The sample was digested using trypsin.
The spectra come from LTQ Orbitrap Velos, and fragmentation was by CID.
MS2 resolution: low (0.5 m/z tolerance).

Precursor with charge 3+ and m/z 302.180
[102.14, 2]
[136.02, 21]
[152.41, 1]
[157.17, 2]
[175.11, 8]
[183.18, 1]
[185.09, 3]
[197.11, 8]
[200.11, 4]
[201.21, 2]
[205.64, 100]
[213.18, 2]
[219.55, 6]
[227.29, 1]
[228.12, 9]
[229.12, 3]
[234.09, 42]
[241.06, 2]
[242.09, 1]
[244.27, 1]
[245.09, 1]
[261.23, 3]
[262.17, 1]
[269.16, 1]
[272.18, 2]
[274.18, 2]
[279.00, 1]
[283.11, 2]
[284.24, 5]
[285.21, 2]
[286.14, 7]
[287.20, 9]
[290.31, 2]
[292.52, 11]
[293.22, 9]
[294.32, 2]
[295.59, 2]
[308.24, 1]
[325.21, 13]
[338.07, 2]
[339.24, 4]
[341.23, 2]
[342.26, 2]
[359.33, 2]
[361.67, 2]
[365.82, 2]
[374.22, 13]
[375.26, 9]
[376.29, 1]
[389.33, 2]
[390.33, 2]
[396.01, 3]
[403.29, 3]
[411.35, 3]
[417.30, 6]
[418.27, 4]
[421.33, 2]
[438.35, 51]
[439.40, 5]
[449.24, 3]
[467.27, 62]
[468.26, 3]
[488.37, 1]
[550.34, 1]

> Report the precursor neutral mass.
Computed: 903.518 Da. Method: (m/z − 1.00728) × 3.

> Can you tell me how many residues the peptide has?
The peptide has 7 residues.

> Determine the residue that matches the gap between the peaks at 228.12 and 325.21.
Observed difference: 97.09. Matching residue: proline (P). Residue mass: 97.05.

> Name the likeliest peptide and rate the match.
- KVPIYER | firm

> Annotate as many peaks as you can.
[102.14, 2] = unknown
[136.02, 21] = imm(Y)
[152.41, 1] = unknown
[157.17, 2] = unknown
[175.11, 8] = y1
[183.18, 1] = unknown
[185.09, 3] = unknown
[197.11, 8] = unknown
[200.11, 4] = unknown
[201.21, 2] = unknown
[205.64, 100] = unknown
[213.18, 2] = unknown
[219.55, 6] = unknown
[227.29, 1] = unknown
[228.12, 9] = b2
[229.12, 3] = unknown
[234.09, 42] = y3^2
[241.06, 2] = unknown
[242.09, 1] = unknown
[244.27, 1] = unknown
[245.09, 1] = unknown
[261.23, 3] = unknown
[262.17, 1] = unknown
[269.16, 1] = unknown
[272.18, 2] = unknown
[274.18, 2] = unknown
[279.00, 1] = unknown
[283.11, 2] = unknown
[284.24, 5] = unknown
[285.21, 2] = unknown
[286.14, 7] = y2-H2O
[287.20, 9] = y2-NH3
[290.31, 2] = unknown
[292.52, 11] = b5-H2O^2 or b5-NH3^2
[293.22, 9] = unknown
[294.32, 2] = unknown
[295.59, 2] = unknown
[308.24, 1] = unknown
[325.21, 13] = b3
[338.07, 2] = unknown
[339.24, 4] = y5^2
[341.23, 2] = unknown
[342.26, 2] = unknown
[359.33, 2] = unknown
[361.67, 2] = unknown
[365.82, 2] = b6^2
[374.22, 13] = unknown
[375.26, 9] = unknown
[376.29, 1] = unknown
[389.33, 2] = unknown
[390.33, 2] = unknown
[396.01, 3] = unknown
[403.29, 3] = unknown
[411.35, 3] = unknown
[417.30, 6] = unknown
[418.27, 4] = unknown
[421.33, 2] = unknown
[438.35, 51] = b4
[439.40, 5] = b4 isotope
[449.24, 3] = y3-H2O
[467.27, 62] = y3
[468.26, 3] = y3 isotope
[488.37, 1] = unknown
[550.34, 1] = unknown

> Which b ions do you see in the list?
b2, b3, b4 and b6.

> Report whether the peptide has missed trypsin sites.
1; cleavage was missed after K1.